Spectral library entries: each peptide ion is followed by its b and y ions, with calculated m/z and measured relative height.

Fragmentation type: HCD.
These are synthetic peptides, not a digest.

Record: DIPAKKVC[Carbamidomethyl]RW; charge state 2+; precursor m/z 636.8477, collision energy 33
229.1183 | 3 <b2>
326.1711 | 2 <b3>
438.7473 | 10 <y6++>
474.2658 | 6 <y7++>
521.2289 | 4 <y3>
522.7922 | 100 <y8++>
579.3342 | 9 <y9++>
620.2973 | 11 <y4>
748.3923 | 14 <y5>
876.4872 | 6 <y6>
947.5244 | 5 <y7>
1044.5771 | 10 <y8>

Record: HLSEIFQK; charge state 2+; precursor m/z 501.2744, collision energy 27
147.1128 | 34 <y1>
251.1503 | 92 <b2>
275.1714 | 15 <y2>
290.6581 | 2 <b5++>
338.1823 | 5 <b3>
364.1923 | 5 <b6++>
422.2398 | 17 <y3>
467.2249 | 16 <b4>
535.3239 | 11 <y4>
580.3090 | 42 <b5>
664.3665 | 5 <y5>
727.3774 | 32 <b6>
751.3985 | 100 <y6>
855.4359 | 16 <b7>
864.4825 | 43 <y7>

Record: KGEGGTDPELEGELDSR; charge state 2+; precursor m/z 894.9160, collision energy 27
175.1190 | 3 <y1>
186.1237 | 2 <b2>
262.1510 | 56 <y2>
315.1663 | 7 <b3>
372.1878 | 1 <b4>
377.1779 | 3 <y3>
429.2092 | 2 <b5>
490.2620 | 6 <y4>
530.2569 | 5 <b6>
572.7776 | 1 <y10++>
645.2839 | 98 <b7>
676.3260 | 16 <y6>
802.3577 | 1 <y15++>
805.3687 | 8 <y7>
830.8685 | 8 <y16++>
871.3792 | 6 <b9>
918.4527 | 8 <y8>
984.4633 | 5 <b10>
1047.4952 | 2 <y9>
1113.5059 | 6 <b11>
1144.5481 | 100 <y10>
1259.5750 | 7 <y11>
1299.5699 | 3 <b13>
1360.6227 | 3 <y12>
1412.6539 | 2 <b14>
1417.6442 | 2 <y13>
1474.6656 | 6 <y14>
1527.6809 | 24 <b15>
1603.7083 | 1 <y15>
1614.7129 | 1 <b16>
1660.7296 | 5 <y16>

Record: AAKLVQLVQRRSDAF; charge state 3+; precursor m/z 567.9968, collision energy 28
143.0815 | 8 <b2>
166.0863 | 4 <y1>
237.1234 | 1 <y2>
271.1765 | 7 <b3>
384.2605 | 16 <b4>
483.3289 | 3 <b5>
546.3015 | 3 <y9++>
610.3307 | 17 <y10++>
659.8649 | 66 <y11++>
716.4070 | 100 <y12++>
733.4335 | 2 <b13++>
780.4545 | 33 <y13++>
815.9730 | 4 <y14++>

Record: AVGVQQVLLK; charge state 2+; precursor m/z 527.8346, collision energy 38
147.1128 | 67 <y1>
171.1128 | 86 <b2>
228.1343 | 80 <b3>
260.1969 | 39 <y2>
327.2027 | 6 <b4>
373.2809 | 40 <y3>
455.2613 | 6 <b5>
472.3493 | 30 <y4>
600.4079 | 27 <y5>
728.4665 | 53 <y6>
827.5349 | 9 <y7>
884.5564 | 100 <y8>

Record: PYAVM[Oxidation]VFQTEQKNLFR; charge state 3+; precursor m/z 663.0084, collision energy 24
261.1234 | 31 <b2>
332.1605 | 23 <b3>
655.8462 | 8 <y10++>
705.3804 | 8 <y11++>
778.8981 | 31 <y12++>
828.4323 | 31 <y13++>
863.9509 | 100 <y14++>
945.4825 | 46 <y15++>

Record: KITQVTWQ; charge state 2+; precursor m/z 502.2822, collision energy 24
147.0764 | 100 <y1>
242.1863 | 7 <b2>
333.1557 | 51 <y2>
336.2080 | 3 <b6++>
343.2340 | 8 <b3>
429.2476 | 4 <b7++>
434.2034 | 28 <y3>
471.2926 | 10 <b4>
533.2719 | 11 <y4>
570.3610 | 43 <b5>
661.3304 | 5 <y5>
671.4086 | 48 <b6>
762.3781 | 5 <y6>
857.4880 | 64 <b7>

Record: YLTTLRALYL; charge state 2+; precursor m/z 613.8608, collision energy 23
132.1019 | 31 <y1>
277.1547 | 41 <b2>
295.1652 | 34 <y2>
378.2024 | 8 <b3>
410.2398 | 3 <b7++>
466.7818 | 14 <b8++>
548.3135 | 16 <b9++>
635.3875 | 7 <y5>
748.4716 | 11 <y6>
819.4723 | 13 <b7>
849.5193 | 17 <y7>
932.5564 | 57 <b8>
950.5670 | 100 <y8>
1063.6510 | 7 <y9>
1095.6198 | 19 <b9>

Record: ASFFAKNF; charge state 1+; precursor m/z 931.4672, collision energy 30
159.0764 | 9 <b2>
280.1292 | 40 <y2>
306.1448 | 100 <b3>
408.2242 | 94 <y3>
453.2133 | 89 <b4>
479.2613 | 40 <y4>
524.2504 | 43 <b5>
626.3297 | 21 <y5>
652.3453 | 17 <b6>
766.3882 | 62 <b7>

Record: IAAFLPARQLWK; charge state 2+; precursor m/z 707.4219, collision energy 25
147.1128 | 21 <y1>
185.1284 | 5 <b2>
256.1656 | 9 <b3>
333.1921 | 18 <y2>
403.2340 | 35 <b4>
516.3181 | 17 <b5>
579.8428 | 6 <y9++>
615.3613 | 31 <y10++>
650.8799 | 6 <y11++>
898.5258 | 100 <y7>
1011.6098 | 17 <y8>
1081.6517 | 23 <b10>
1267.7310 | 18 <b11>

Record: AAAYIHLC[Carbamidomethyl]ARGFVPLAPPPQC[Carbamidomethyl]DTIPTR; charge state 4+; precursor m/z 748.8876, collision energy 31
143.0815 | 2 <b2>
175.1190 | 3 <y1>
214.1186 | 4 <b3>
373.2194 | 16 <y3>
377.1819 | 8 <b4>
477.5836 | 1 <b13+++>
486.3035 | 3 <y4>
490.2660 | 4 <b5>
509.9345 | 2 <b14+++>
544.2637 | 18 <y9++>
564.2925 | 1 <b10++>
587.3511 | 13 <y5>
592.7900 | 60 <y10++>
627.3250 | 6 <b6>
641.3165 | 100 <y11++>
666.3375 | 20 <b12++>
668.3610 | 2 <b19+++>
676.8350 | 2 <y12++>
702.3781 | 12 <y6>
715.8717 | 81 <b13++>
740.4090 | 6 <b7>
764.3981 | 13 <b14++>
820.9401 | 50 <b15++>
856.4587 | 77 <b16++>
862.4088 | 18 <y7>
900.4396 | 1 <b8>
971.4767 | 1 <b9>
990.4673 | 6 <y8>
1087.5200 | 41 <y9>
1184.5729 | 25 <y10>
1281.6256 | 4 <y11>
1331.6677 | 2 <b12>
1430.7362 | 8 <b13>

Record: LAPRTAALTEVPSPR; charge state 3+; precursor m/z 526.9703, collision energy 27
185.1284 | 7 <b2>
228.6319 | 15 <y4++>
272.1717 | 2 <y2>
278.1661 | 3 <y5++>
359.2037 | 3 <y3>
393.2112 | 2 <y7++>
397.7478 | 2 <b8++>
448.2716 | 5 <b9++>
456.2565 | 100 <y4>
512.7929 | 8 <b10++>
555.3250 | 14 <y5>
610.3671 | 3 <b6>
681.4042 | 12 <b7>
684.3675 | 12 <y6>
697.8912 | 22 <y13++>
733.4097 | 1 <y14++>
785.4152 | 8 <y7>
794.4883 | 13 <b8>
895.5359 | 5 <b9>
1024.5786 | 23 <b10>
1123.6470 | 4 <b11>

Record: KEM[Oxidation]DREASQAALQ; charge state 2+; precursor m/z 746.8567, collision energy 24
147.0764 | 17 <y1>
260.1605 | 15 <y2>
331.1976 | 3 <y3>
402.2347 | 4 <y4>
520.2072 | 2 <b4>
546.2429 | 3 <b9++>
581.7615 | 14 <b10++>
617.2800 | 55 <b11++>
673.8221 | 100 <b12++>
682.8091 | 4 <y12++>
876.3880 | 4 <b7>
973.5061 | 4 <y9>
1091.4786 | 3 <b9>
1162.5157 | 4 <b10>
1233.5529 | 6 <b11>
1346.6368 | 7 <b12>